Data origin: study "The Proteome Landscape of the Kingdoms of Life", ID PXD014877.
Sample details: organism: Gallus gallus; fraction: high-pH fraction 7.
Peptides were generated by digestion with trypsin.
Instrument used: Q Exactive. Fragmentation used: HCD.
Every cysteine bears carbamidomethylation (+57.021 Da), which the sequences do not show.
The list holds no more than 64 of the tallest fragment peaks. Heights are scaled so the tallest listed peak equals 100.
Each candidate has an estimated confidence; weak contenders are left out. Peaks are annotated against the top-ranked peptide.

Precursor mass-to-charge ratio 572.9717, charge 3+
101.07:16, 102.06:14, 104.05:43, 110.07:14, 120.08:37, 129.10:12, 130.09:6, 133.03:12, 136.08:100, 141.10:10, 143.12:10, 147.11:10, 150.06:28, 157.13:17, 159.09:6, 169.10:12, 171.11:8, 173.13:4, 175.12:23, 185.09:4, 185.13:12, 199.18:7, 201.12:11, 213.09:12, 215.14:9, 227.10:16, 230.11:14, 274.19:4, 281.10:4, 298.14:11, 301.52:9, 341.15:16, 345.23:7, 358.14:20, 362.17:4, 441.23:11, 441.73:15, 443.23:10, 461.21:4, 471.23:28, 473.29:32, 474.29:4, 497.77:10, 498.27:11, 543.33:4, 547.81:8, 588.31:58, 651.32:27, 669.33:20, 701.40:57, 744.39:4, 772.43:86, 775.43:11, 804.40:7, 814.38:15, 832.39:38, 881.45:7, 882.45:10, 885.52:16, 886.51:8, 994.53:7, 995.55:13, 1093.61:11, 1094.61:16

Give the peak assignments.
175.12 = y1, 274.19 = y2, 345.23 = y3, 473.29 = y4, 588.31 = y5, 701.40 = y6, 772.43 = y7, 885.52 = y8, 227.10 = b2, 358.14 = b3, 471.23 = b4, 669.33 = b6, 832.39 = b7, 651.32 = b6-H2O, 814.38 = b7-H2O, 443.23 = a4, 804.40 = a7, 143.12 = int. AV-CO, 157.13 = int. IA-CO, 171.11 = int. AV, 185.13 = int. IA, 362.17 = int. PTY, 101.07 = immonium Q, 102.06 = immonium E, 104.05 = immonium M, 136.08 = immonium Y

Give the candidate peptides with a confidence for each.
PEMLPTYIAIDQAVR
Estimated confidence: 0.99
Next best: none

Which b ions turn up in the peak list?
b2, b3, b4, b6 and b7.

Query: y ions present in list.
y1, y2, y3, y4, y5, y6, y7 and y8.